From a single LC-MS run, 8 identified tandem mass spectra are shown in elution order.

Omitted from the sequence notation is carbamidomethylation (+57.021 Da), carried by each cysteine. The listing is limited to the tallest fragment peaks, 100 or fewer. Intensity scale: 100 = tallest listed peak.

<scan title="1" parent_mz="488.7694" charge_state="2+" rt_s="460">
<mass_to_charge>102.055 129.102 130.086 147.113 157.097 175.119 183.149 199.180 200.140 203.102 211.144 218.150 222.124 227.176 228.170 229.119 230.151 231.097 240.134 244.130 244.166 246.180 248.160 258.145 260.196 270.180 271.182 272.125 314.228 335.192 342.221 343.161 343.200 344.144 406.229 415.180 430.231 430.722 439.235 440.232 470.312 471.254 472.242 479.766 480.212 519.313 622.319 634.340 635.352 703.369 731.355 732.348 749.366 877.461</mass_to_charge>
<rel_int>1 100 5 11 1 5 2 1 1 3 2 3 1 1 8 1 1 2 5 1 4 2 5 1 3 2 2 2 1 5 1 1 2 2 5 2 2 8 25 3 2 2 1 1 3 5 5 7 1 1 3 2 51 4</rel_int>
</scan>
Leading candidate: VKN(+0.98)DIASTK (confidence 99%)
Mods: deamidation on N3
Cleavages seen: 8 of 8
Observed mass: 975.524 Da
Fragment matches: {"y1": 147.113, "y2": 248.160, "y3": 335.192, "y4": 406.229, "y5": 519.313, "y6": 634.340, "y7": 749.366, "y8": 877.461, "y8(2+)": 439.235, "b2": 228.170, "b3": 343.200, "y1-18": 129.102, "y1-17": 130.086, "y2-18": 230.151, "y7-18": 731.355, "y8-18(2+)": 430.231, "y8-17(2+)": 430.722, "b2-17": 211.144, "p-18(2+)": 479.766, "internal-DI": 229.119, "internal-KN(+0.98)": 244.130, "internal-N(+0.98)DI": 344.144, "internal-N(+0.98)DIA": 415.180, "internal-KN(+0.98)DI": 472.242}

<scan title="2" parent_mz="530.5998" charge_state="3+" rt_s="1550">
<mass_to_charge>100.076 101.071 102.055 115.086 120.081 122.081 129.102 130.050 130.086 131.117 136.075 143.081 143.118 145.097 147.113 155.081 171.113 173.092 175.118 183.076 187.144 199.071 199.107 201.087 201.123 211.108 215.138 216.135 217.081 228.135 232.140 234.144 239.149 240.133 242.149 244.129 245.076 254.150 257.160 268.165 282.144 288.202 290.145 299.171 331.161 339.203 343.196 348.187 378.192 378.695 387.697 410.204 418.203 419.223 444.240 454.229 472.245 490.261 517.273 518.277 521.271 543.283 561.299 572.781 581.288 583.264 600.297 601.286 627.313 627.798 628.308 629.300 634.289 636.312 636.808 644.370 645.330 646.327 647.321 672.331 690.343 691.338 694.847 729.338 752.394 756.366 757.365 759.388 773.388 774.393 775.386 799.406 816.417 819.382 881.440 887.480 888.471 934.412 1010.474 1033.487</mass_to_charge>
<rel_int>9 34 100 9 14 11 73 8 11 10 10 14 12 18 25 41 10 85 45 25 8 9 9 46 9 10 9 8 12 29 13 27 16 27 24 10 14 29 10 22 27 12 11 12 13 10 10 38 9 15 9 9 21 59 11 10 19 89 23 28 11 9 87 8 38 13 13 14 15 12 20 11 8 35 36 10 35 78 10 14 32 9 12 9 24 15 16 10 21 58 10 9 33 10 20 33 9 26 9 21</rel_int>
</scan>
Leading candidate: EAVQKVDEEAAANSK at M+1 (confidence 99%)
Mods: none
Cleavages seen: 12 of 14
Observed mass: 1588.778 Da (M+1 peak)
Fragment matches: {"y1": 147.113, "y2": 234.144, "y3": 348.187, "y4": 419.223, "y5": 490.261, "y6": 561.299, "y7": 690.343, "y8": 819.382, "y9": 934.412, "y10": 1033.487, "y11(2+)": 581.288, "y13(2+)": 694.847, "b2": 201.087, "y1-18": 129.102, "y1-17": 130.086, "y2-18": 216.135, "y3-17": 331.161, "y5-18": 472.245, "y6-18": 543.283, "y7-18": 672.331, "y11-17(2+)": 572.781, "y12-18(2+)": 636.312, "y12-17(2+)": 636.808, "b2-18": 183.076, "b3-18": 282.144, "b4-18": 410.204, "b7-18": 752.394, "b8-18": 881.440, "b9-18": 1010.474, "a1": 102.055, "a2": 173.092, "internal-AA-28": 115.086, "internal-AA": 143.081, "internal-AV-28": 143.118, "internal-AV": 171.113, "internal-DE-28": 217.081, "internal-VQ": 228.135, "internal-DE": 245.076, "internal-QK": 257.160, "internal-AVQ": 299.171, "internal-KVD": 343.196, "imm. Q": 101.071}

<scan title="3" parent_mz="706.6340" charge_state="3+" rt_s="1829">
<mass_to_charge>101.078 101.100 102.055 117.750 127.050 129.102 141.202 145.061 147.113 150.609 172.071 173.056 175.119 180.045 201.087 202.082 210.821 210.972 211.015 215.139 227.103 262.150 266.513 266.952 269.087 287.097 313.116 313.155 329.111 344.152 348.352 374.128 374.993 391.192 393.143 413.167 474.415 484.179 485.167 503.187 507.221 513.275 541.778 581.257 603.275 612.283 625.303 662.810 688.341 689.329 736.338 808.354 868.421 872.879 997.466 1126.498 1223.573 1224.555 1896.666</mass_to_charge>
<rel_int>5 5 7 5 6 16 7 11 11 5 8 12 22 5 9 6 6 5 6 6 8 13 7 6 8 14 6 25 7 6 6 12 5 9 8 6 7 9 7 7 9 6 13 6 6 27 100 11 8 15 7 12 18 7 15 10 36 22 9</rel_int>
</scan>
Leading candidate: DGNSGAGSM(+15.99)TPEEGSVPHESR at M+1 (confidence 99%)
Mods: oxidation on M9
Cleavages seen: 14 of 20
Species: Marchantia polymorpha
Observed mass: 2116.880 Da (M+1 peak)
Fragment matches: {"y1": 175.119, "y2": 262.150, "y3": 391.192, "y5": 625.303, "y5(2+)": 313.155, "y8": 868.421, "y9": 997.466, "y10": 1126.498, "y11": 1223.573, "y11(2+)": 612.283, "y12(2+)": 662.810, "y13(2+)": 736.338, "y15(2+)": 808.354, "b2": 173.056, "b3": 287.097, "b4": 374.128, "y11-18(2+)": 603.275, "b3-18": 269.087, "b6-18": 484.179, "b6-17": 485.167, "a2": 145.061, "internal-GN": 172.071, "internal-NS": 202.082, "internal-PE": 227.103, "internal-GSM(+15.99)T": 393.143, "internal-PEEG": 413.167, "imm. E": 102.055}

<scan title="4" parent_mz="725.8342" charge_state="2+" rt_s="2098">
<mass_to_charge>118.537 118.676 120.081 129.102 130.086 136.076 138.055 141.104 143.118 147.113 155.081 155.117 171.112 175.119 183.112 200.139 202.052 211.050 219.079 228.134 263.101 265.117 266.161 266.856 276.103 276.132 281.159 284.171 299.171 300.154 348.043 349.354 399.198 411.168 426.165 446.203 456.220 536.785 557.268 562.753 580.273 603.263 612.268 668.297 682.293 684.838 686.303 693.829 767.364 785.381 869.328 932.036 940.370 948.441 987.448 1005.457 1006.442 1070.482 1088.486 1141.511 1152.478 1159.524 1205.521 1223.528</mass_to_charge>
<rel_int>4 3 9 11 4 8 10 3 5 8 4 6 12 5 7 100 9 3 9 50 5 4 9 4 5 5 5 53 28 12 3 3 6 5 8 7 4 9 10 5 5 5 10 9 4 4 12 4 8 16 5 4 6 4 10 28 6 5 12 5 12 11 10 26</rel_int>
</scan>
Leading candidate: NIAM(+15.99)GYVETGN(+0.98)HK (confidence 99%)
Mods: oxidation on M4 and deamidation on N11
Cleavages seen: 11 of 12
Species: Marchantia polymorpha
Observed mass: 1449.654 Da
Fragment matches: {"y1": 147.113, "y2": 284.171, "y3": 399.198, "y4": 456.220, "y5": 557.268, "y6": 686.303, "y7": 785.381, "y8": 948.441, "y9": 1005.457, "y10": 1152.478, "y11": 1223.528, "y11(2+)": 612.268, "b2": 228.134, "b3": 299.171, "b4": 446.203, "y1-18": 129.102, "y1-17": 130.086, "y2-18": 266.161, "y6-18": 668.297, "y7-18": 767.364, "y9-18": 987.448, "y11-18": 1205.521, "y11-64(2+)": 580.273, "y11-18(2+)": 603.263, "b3-18": 281.159, "a2": 200.139, "internal-AM(+15.99)": 219.079, "internal-AM(+15.99)G": 276.103, "imm. Y": 136.076}

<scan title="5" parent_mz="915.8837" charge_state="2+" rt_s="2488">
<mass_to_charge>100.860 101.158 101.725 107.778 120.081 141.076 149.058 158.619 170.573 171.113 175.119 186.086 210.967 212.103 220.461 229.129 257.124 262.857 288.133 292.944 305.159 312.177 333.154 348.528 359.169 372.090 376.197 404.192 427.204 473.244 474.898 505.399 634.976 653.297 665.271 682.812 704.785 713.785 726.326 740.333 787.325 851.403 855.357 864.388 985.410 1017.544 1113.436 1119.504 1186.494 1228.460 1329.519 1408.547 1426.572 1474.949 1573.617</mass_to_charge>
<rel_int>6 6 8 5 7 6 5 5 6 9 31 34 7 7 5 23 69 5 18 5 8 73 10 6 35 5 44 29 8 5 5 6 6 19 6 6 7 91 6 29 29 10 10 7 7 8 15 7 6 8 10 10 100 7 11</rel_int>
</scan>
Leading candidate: GGAAFPTDEEDSPEDHR at M+1 (confidence 99%)
Mods: none
Cleavages seen: 12 of 16
Observed mass: 1829.753 Da (M+1 peak)
Fragment matches: {"y1": 175.119, "y2": 312.177, "y3": 427.204, "y5": 653.297, "y6": 740.333, "y7": 855.357, "y9": 1113.436, "y10": 1228.460, "y11": 1329.519, "y11(2+)": 665.271, "y12": 1426.572, "y12(2+)": 713.785, "y13": 1573.617, "y13(2+)": 787.325, "b3": 186.086, "b4": 257.124, "b5": 404.192, "y12-18": 1408.547, "y12-18(2+)": 704.785, "a4": 229.129, "a5": 376.197, "imm. F": 120.081}

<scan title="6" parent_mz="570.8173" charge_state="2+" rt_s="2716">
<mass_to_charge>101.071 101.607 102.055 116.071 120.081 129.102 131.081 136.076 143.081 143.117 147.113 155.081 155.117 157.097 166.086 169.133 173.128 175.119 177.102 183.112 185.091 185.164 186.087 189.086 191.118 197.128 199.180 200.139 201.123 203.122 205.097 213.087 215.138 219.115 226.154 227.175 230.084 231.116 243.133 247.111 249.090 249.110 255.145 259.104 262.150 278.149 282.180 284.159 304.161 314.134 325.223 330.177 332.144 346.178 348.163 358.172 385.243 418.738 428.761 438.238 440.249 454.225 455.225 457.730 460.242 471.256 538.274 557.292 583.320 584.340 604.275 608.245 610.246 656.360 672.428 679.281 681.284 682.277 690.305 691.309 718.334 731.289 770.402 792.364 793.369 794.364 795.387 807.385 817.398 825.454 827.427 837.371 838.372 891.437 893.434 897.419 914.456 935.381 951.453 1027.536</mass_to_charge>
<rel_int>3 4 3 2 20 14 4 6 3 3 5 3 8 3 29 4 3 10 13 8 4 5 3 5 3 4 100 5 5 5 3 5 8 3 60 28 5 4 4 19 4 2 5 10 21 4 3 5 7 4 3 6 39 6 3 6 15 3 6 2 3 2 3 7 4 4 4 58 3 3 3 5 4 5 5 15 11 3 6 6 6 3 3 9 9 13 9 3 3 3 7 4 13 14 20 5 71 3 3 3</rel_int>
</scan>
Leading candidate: LISGNVPKPDT (confidence 99%)
Mods: none
Cleavages seen: 8 of 10
Species: Marchantia polymorpha
Observed mass: 1139.620 Da
Peptide ends: one end was not made by the enzyme
Fragment matches: {"y3": 332.144, "y4": 460.242, "y5": 557.292, "y6": 656.360, "y7": 770.402, "y8": 827.427, "y9": 914.456, "y9(2+)": 457.730, "y10": 1027.536, "b2": 227.175, "b6": 584.340, "y1-18": 102.055, "y3-18": 314.134, "y9-17": 897.419, "a2": 199.180, "internal-SGN": 259.104, "internal-VPK": 325.223, "internal-SGNV": 358.172}

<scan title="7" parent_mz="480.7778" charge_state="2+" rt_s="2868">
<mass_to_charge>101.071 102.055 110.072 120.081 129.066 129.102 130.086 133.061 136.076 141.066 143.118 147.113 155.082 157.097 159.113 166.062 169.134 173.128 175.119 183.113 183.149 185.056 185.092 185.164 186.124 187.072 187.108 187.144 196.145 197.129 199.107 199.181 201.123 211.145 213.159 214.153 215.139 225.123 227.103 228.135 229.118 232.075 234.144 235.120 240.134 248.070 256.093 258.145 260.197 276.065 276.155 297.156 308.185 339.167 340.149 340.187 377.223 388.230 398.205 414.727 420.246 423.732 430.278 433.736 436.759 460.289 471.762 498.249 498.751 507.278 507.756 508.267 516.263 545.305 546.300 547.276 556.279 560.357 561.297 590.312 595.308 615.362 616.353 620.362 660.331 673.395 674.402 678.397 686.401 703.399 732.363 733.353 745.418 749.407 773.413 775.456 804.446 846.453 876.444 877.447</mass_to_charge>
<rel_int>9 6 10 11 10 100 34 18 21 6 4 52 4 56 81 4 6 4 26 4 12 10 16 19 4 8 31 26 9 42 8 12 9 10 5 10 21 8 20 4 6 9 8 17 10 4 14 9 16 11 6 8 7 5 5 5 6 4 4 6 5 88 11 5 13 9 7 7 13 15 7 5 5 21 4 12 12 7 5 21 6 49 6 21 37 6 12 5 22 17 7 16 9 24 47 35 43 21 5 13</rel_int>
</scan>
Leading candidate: LPEISSVSK at M+1 (confidence 99%)
Mods: none
Cleavages seen: 7 of 8
Observed mass: 959.541 Da (M+1 peak)
Fragment matches: {"y1": 147.113, "y2": 234.144, "y4": 420.246, "y5": 507.278, "y6": 620.362, "y7": 749.407, "y8": 846.453, "y8(2+)": 423.732, "b2": 211.145, "b3": 340.187, "y1-18": 129.102, "y1-17": 130.086, "y8-18(2+)": 414.727, "a2": 183.149, "p-17(2+)": 471.762, "imm. E": 102.055}

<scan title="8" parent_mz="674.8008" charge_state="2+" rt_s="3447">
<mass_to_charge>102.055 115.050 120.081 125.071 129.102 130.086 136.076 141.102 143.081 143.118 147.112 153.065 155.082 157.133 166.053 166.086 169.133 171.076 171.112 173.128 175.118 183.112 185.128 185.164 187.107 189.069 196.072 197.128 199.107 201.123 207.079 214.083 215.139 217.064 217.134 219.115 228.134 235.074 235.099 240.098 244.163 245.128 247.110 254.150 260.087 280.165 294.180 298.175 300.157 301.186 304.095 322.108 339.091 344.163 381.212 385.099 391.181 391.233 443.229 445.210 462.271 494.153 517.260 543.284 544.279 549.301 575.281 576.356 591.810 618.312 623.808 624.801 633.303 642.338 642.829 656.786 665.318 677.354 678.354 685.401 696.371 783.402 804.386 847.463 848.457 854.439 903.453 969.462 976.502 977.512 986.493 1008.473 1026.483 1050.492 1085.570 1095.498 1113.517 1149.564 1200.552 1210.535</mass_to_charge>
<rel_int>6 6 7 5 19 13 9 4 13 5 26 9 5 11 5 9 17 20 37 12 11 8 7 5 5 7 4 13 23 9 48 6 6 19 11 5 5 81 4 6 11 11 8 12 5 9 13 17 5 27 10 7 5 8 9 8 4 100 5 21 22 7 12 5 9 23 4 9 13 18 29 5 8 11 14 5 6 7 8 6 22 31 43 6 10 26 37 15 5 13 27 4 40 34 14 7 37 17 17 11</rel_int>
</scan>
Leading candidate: M(+15.99)SSGDASFSAPFK at M+1 (confidence 99%)
Mods: oxidation on M1
Cleavages seen: 12 of 12
Observed mass: 1347.587 Da (M+1 peak)
Fragment matches: {"y1": 147.112, "y2": 294.180, "y3": 391.233, "y4": 462.271, "y5": 549.301, "y6": 696.371, "y7": 783.402, "y8": 854.439, "y9": 969.462, "y10": 1026.483, "y11": 1113.517, "y12": 1200.552, "b2": 235.074, "b3": 322.108, "b5": 494.153, "y1-18": 129.102, "y1-17": 130.086, "y6-18": 678.354, "y10-18": 1008.473, "y11-18": 1095.498, "b2-64": 171.076, "b2-18": 217.064, "b3-18": 304.095, "a2": 207.079, "internal-PF-28": 217.134, "internal-PF": 245.128, "internal-SGD": 260.087, "imm. F": 120.081}

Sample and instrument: This one is from Marchantia polymorpha. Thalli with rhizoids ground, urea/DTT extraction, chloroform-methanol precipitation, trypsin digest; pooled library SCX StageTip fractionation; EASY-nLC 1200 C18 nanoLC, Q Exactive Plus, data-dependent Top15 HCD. The protease used was trypsin. Mass spectrometer: Q Exactive Plus. Fragmentation method: HCD.